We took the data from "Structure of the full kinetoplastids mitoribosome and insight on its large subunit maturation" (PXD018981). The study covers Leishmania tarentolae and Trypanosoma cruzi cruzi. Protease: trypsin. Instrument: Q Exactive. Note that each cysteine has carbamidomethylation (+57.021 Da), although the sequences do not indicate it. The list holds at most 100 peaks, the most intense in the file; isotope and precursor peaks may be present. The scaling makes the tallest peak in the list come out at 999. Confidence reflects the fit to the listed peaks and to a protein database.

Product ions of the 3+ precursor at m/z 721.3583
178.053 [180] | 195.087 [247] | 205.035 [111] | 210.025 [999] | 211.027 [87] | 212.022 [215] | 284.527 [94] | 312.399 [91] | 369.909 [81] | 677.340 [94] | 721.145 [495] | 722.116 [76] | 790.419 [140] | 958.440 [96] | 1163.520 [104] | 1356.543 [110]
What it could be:
1. GHYTEGAELIDSVLDVCRK: 60%
2. something unlisted: 40%
Peak assignments:
| m/z | ion |
|---|---|
| 677.34 | y5 |
| 790.42 | y6 |
| 195.09 | b2 |
| 958.44 | b9 |